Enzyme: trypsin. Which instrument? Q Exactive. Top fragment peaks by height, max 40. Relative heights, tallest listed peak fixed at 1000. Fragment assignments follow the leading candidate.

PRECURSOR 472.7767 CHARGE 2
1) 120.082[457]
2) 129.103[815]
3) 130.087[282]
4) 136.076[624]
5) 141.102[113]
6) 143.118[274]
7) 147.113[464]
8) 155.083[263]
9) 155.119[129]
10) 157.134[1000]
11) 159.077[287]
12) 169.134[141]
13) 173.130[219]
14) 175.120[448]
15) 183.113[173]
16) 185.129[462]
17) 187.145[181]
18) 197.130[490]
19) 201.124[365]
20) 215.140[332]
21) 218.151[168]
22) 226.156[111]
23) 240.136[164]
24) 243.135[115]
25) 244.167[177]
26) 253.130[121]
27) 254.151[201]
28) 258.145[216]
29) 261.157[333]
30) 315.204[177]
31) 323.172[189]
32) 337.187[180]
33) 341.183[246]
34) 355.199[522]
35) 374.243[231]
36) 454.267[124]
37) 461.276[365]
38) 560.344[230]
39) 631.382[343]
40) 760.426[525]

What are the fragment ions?
147.113: y1 | 261.157: y3 | 374.243: y4 | 461.276: y5 | 560.344: y6 | 631.382: y7 | 760.426: y8 | 185.129: b2 | 129.103: y1-H2O | 130.087: y1-NH3 | 157.134: a2 | 240.136: internal AVS-H2O | 258.145: internal AVS

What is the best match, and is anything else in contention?
ALEAVSLGGK
Assignment confidence: 0.99
Other candidates: nothing close

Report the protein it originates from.
Glucan endo-1,3-beta-glucosidase 7 (At4g34480, Q9M069), residues 142 to 151; the same sequence is also encoded elsewhere (other genes: 9).

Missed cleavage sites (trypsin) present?
Zero missed sites.

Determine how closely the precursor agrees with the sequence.
Computed m/z 472.7742, giving +5.3 ppm error.

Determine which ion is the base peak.
The peak at m/z 157.134 is the ion a2, which here means the first 2 residues (AL), charge 1+, minus CO.